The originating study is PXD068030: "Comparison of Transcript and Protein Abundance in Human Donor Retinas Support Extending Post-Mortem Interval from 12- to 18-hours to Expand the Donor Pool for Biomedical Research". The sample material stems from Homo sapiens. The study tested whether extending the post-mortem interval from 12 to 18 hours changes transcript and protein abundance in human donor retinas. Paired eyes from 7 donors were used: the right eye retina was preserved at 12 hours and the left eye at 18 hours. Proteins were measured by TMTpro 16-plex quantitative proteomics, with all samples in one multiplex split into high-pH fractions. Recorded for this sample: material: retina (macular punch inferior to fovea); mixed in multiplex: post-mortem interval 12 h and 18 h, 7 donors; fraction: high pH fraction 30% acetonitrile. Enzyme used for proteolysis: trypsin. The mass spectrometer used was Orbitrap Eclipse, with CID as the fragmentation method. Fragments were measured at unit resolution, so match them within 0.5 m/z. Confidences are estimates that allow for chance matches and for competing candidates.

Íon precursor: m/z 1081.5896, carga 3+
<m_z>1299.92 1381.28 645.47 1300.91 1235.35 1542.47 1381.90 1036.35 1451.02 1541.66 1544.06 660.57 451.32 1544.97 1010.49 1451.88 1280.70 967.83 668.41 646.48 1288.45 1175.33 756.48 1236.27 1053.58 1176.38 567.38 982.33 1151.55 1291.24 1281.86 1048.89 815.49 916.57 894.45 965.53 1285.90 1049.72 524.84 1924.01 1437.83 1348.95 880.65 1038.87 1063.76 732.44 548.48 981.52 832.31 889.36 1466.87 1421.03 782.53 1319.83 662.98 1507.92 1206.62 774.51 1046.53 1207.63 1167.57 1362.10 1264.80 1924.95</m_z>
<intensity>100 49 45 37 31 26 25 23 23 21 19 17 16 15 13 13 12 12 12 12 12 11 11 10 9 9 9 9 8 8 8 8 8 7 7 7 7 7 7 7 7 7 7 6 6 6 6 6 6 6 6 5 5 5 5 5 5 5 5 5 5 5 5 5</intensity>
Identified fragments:
451.32 → y1
548.48 → y2
645.47 → y3
646.48 → y3 M+1
660.57 → y6(2+)
668.41 → b3
756.48 → y4-H2O
774.51 → y4
832.31 → y9(2+)
889.36 → y10(2+)
894.45 → b5
981.52 → b6
982.33 → y11(2+)
1010.49 → b14-H2O(2+) or b14-NH3(2+)
1038.87 → y12(2+)
1167.57 → b7
1175.33 → y14(2+)
1206.62 → y5
1235.35 → b15(2+)
1280.70 → b8
1281.86 → b8 M+1
1288.45 → y16(2+)
1299.92 → b16(2+)
1319.83 → y6
1362.10 → y17(2+)
1466.87 → b9
1924.01 → b13
1924.95 → b13 M+1
Best hit: [TMTpro]-SEFPESWLWNVEDLK[TMTpro]EPPK[TMTpro]
Conf.: 99%
Calculated monoisotopic mass: 3241.7481 Da; Precursor mass error: -0.3 ppm; Intensity explained: 47%; Cleavages seen: 14 of 18; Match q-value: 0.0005; Measured neutral mass: 3241.747 Da; Stretches of unproven order: S1-E2, P4-E5, V11-D13